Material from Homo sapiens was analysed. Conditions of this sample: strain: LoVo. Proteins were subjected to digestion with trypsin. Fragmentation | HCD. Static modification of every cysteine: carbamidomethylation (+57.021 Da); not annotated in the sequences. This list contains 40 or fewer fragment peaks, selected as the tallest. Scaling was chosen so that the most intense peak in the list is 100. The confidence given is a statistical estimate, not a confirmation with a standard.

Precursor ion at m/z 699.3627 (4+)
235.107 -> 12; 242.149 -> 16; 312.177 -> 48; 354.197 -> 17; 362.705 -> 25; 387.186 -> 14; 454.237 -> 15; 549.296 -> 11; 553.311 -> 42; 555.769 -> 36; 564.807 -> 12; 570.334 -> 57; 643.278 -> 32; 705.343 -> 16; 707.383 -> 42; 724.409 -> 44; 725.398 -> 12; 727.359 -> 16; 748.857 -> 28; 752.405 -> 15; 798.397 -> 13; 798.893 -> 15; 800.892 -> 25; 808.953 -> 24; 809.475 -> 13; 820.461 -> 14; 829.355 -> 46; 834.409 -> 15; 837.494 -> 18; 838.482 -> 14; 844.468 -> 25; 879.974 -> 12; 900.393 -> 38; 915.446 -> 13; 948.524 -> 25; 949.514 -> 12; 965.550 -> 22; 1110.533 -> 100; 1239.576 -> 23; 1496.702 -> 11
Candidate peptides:
* (carb)-REPAVKLQYAVSGLEPLAWSEDHR: 0.70
* REPAVK(carb)LQYAVSGLEPLAWSEDHR: 0.30
Neutral mass: 2793.422 Da
Peak assignments for the first candidate:
235.107 -> 12 internal YA; 242.149 -> 16 internal LQ; 312.177 -> 48 y2; 354.197 -> 17 b6-NH3^2; 362.705 -> 25 b6^2; 387.186 -> 14 internal SGLE; 454.237 -> 15 none; 549.296 -> 11 none; 553.311 -> 42 none; 555.769 -> 36 y9^2; 564.807 -> 12 b9^2; 570.334 -> 57 none; 643.278 -> 32 y5; 705.343 -> 16 y12^2; 707.383 -> 42 b6-NH3; 724.409 -> 44 b6; 725.398 -> 12 none; 727.359 -> 16 none; 748.857 -> 28 y13^2; 752.405 -> 15 none; 798.397 -> 13 y14^2; 798.893 -> 15 y14^2+i; 800.892 -> 25 none; 808.953 -> 24 none; 809.475 -> 13 none; 820.461 -> 14 b7-NH3; 829.355 -> 46 y6; 834.409 -> 15 none; 837.494 -> 18 b7; 838.482 -> 14 none; 844.468 -> 25 none; 879.974 -> 12 none; 900.393 -> 38 y7; 915.446 -> 13 y16^2; 948.524 -> 25 b8-NH3; 949.514 -> 12 none; 965.550 -> 22 b8; 1110.533 -> 100 y9; 1239.576 -> 23 y10; 1496.702 -> 11 y13